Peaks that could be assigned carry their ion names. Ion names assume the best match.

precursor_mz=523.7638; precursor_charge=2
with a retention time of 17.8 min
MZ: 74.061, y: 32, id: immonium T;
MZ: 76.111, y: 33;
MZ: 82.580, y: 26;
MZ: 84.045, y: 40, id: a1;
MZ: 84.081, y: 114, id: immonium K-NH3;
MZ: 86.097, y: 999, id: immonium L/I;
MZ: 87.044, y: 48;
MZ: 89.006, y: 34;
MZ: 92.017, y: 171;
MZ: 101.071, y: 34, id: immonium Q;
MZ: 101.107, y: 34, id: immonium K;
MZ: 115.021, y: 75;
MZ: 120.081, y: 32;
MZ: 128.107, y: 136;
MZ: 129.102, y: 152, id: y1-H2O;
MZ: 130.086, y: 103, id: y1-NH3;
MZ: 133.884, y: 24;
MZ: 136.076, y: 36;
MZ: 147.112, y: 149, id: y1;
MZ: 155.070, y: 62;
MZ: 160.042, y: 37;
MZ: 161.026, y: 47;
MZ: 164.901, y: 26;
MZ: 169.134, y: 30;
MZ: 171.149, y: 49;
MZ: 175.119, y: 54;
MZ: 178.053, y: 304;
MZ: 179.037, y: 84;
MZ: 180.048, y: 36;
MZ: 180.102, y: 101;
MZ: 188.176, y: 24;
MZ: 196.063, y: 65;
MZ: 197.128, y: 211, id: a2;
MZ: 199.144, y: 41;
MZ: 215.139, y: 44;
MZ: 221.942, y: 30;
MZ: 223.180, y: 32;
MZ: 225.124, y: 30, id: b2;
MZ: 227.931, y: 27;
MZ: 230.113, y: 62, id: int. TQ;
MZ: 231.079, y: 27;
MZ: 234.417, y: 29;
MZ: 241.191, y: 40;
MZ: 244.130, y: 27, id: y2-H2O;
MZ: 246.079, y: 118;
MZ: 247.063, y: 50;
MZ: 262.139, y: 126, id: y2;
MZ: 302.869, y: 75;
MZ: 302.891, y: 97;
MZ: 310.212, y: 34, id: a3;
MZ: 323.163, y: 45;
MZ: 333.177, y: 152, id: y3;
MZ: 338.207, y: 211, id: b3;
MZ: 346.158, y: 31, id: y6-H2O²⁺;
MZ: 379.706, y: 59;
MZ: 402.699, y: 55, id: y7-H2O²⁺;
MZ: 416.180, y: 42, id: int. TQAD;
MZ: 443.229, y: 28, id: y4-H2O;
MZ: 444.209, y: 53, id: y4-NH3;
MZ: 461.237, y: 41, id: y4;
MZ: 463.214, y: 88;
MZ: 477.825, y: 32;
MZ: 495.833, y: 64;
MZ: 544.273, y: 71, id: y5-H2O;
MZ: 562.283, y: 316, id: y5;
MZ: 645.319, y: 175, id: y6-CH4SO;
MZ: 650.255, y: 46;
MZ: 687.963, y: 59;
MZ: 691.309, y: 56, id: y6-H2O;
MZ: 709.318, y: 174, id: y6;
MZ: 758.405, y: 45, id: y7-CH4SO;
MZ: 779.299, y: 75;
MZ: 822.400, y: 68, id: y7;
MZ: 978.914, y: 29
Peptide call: [Gln->pyro-Glu]-QLLM[Oxidation]TQADK
How sure: near certain, 99%
Not ruled out: none
PTMs: cyclisation to pyroglutamate on the N-terminus and oxidation on M4 | Monoisotopic mass: 1045.5114 Da | Mass error: +1.6 ppm | Bonds covered: 7 of 8 | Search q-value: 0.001 | Residues the ladder does not order: Q1-L2

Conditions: The sample was obtained from Mus musculus. Recorded for this sample: treatment: IgG control pull-down. Proteolysis was carried out with trypsin. Which instrument and fragmentation? Q Exactive and HCD.